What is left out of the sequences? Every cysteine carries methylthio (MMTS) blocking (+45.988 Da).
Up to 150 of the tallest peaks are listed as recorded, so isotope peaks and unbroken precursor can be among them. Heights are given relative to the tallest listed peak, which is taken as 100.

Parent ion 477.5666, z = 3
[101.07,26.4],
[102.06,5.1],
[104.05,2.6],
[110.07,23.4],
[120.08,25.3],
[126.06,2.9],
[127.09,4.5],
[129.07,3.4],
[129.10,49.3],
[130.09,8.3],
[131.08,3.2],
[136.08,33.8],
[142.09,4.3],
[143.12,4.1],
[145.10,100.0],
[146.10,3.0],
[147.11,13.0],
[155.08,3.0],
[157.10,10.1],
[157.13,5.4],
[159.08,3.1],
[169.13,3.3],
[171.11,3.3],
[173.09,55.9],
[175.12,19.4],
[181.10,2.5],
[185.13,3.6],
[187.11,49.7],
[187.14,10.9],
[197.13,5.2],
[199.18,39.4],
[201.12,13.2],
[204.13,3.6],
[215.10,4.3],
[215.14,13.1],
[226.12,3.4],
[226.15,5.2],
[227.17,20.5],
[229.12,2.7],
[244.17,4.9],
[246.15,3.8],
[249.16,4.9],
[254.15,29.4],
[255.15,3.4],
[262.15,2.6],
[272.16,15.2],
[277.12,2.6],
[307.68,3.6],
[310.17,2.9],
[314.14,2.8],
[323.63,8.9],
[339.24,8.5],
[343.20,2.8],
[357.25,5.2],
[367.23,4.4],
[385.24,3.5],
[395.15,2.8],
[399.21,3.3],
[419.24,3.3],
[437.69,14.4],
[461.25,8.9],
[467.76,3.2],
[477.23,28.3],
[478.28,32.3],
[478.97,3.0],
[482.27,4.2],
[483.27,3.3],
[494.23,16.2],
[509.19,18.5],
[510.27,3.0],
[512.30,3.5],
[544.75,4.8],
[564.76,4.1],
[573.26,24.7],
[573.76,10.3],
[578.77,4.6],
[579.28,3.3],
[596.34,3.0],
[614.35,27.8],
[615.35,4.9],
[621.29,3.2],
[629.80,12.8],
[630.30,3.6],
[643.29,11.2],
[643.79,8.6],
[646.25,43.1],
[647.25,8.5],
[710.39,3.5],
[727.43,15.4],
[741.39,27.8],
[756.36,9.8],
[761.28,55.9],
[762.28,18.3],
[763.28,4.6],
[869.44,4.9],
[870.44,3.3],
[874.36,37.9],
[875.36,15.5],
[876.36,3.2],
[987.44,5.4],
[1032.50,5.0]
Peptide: TALGTLIDHNCAR (firm, 99%)
Calculated mass: 1429.6806 Da; Error: -1.8 ppm; Intensity explained: 57%; Backbone bonds with an ion: 11 of 12; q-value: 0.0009; From protein: Inorganic phosphate transporter PHO84 (PHO84, P25297); Organism: Saccharomyces cerevisiae; Termini: one end was not made by the enzyme; Stretches of unproven order: T1-A2
Ions assigned: 110.07 -> imm(H) | 131.08 -> GT-CO internal | 143.12 -> LG-CO internal | 145.10 -> a2 | 146.10 -> a2+i | 155.08 -> b2-H2O | 157.13 -> AL-CO internal | 159.08 -> GT internal | 171.11 -> LG internal | 173.09 -> b2 | 175.12 -> y1 | 185.13 -> AL internal | 187.14 -> TL-CO internal | 197.13 -> TL-H2O internal | 199.18 -> LI-CO internal | 201.12 -> ID-CO internal | 215.14 -> TL internal | 227.17 -> LI internal | 229.12 -> ID internal | 246.15 -> y2 | 254.15 -> LGT-H2O internal | 255.15 -> LGT-H2O internal+i | 272.16 -> LGT internal | 323.63 -> y5^2 | 343.20 -> b4 | 385.24 -> LGTL internal | 395.15 -> y3 | 437.69 -> y7^2 | 494.23 -> y8^2 | 509.19 -> y4 | 544.75 -> y9^2 | 573.26 -> y10^2 | 573.76 -> y10^2+i | 621.29 -> y11-NH3^2 | 629.80 -> y11^2 | 630.30 -> y11^2+i | 646.25 -> y5 | 647.25 -> y5+i | 761.28 -> y6 | 762.28 -> y6+i | 763.28 -> y6+2i | 874.36 -> y7 | 875.36 -> y7+i | 876.36 -> y7+2i | 987.44 -> y8

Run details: Organism(s): Saccharomyces cerevisiae. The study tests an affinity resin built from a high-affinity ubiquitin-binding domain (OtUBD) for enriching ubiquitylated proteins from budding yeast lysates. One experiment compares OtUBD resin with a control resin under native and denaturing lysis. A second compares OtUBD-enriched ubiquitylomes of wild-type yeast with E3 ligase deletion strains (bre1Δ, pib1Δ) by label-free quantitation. Conditions of this sample: material: whole cell lysate, affinity pulldown eluate; medium: YPD; time: mid-exponential phase. Digestion protease: trypsin. What were the spectra measured on? Q Exactive.